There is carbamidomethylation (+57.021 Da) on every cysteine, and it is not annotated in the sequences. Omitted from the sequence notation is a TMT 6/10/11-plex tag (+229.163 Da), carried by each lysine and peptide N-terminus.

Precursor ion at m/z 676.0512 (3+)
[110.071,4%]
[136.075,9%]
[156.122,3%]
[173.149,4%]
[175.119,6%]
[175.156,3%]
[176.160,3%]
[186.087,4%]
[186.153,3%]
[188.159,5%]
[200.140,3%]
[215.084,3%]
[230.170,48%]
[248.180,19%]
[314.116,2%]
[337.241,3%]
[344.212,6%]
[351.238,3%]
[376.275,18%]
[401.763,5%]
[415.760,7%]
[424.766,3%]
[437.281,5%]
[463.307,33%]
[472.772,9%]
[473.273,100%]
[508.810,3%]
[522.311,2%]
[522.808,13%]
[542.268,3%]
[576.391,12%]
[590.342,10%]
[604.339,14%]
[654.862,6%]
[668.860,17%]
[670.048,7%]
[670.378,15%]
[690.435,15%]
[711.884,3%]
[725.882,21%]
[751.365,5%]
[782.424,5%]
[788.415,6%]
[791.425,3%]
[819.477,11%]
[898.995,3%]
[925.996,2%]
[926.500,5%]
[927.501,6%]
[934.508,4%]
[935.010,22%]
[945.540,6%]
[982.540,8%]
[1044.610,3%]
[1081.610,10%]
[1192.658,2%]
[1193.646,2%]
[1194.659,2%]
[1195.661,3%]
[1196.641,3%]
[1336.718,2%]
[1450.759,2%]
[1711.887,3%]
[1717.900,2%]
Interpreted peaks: 473.273 [b4^2], 230.170 [tag ion], 463.307 [y2], 725.882 [b8^2], 376.275 [y1], 668.860 [b7^2], 690.435 [y4], 670.378 [parent-NH3^3], 604.339 [b6^2], 522.808 [b5^2], 576.391 [y3], 819.477 [y5], 1081.610 [y7], 136.075 [imm(Y)], 982.540 [y6], 670.048 [parent-H2O^3], 415.760 [b3^2], 945.540 [b4], 344.212 [b1], 782.424 [b9^2], 1196.641 [y8], 1044.610 [b5], 351.238 [b2^2], 1336.718 [b7], 1450.759 [b8]
Suggested sequence: NKEDVYENLSK - confident
Calculated mass: 2025.1351 Da | Share of listed intensity explained: 68%

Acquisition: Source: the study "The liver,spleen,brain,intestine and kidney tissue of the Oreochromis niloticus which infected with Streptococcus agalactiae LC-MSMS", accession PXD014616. Organism: Oreochromis niloticus niloticus. Recorded for this sample: fraction: 10. Proteins were digested with trypsin. Data were collected with HCD fragmentation on Q Exactive.